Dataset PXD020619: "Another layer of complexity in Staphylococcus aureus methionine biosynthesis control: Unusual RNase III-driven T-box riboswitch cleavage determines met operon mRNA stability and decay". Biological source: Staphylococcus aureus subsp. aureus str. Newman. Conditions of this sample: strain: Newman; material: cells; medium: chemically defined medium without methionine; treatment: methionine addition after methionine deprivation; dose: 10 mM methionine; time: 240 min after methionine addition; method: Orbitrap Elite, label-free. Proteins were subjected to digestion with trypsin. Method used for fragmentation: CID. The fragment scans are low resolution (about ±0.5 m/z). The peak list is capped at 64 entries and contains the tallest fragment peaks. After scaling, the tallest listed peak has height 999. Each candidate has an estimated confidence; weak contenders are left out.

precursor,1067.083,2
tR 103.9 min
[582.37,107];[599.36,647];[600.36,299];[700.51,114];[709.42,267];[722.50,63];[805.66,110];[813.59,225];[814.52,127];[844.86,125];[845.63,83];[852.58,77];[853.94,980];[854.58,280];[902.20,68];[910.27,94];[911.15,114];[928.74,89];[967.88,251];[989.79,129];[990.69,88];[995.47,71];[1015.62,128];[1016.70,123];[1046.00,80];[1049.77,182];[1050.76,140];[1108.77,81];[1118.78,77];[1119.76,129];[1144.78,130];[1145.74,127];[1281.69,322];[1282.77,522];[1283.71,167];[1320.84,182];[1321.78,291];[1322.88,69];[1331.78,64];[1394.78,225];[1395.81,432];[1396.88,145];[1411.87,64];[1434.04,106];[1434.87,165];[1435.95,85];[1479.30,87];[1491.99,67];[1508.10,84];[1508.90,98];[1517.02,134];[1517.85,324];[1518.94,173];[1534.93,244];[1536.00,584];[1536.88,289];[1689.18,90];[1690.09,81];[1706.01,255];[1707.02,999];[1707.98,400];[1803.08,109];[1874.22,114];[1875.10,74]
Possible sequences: {"SLNIPTIIHESDLTPGLANK": "99%"}
Modifications: none | Formula: C94H157N25O31 | Calculated mass: 2132.1477 Da | Matched intensity: 40% | Bonds covered: 10 of 19 | Protein match: UDP-N-acetylglucosamine--N-acetylmuramyl-(pentapeptide) pyrophosphoryl-undecaprenol N-acetylglucosamine transferase (murG, A6QGX0) | Residues: 114-133 | Organism: Staphylococcus aureus | Order not fixed by the main ion series: S1-N3, P5-I7, P15-K20
Peak labels: 582.37 y6-NH3, 599.36 y6, 600.36 y6 isotope, 700.51 y7, 722.50 b7-NH3, 813.59 y8, 814.52 y8 isotope, 852.58 b8, 853.94 y16++, 910.27 y17++, 928.74 y9, 989.79 b9, 990.69 b9 isotope, 1015.62 y10, 1118.78 b10, 1144.78 y11, 1281.69 y12, 1320.84 b12, 1394.78 y13, 1517.85 b14-NH3, 1518.94 b14-NH3 isotope, 1534.93 b14, 1706.01 y16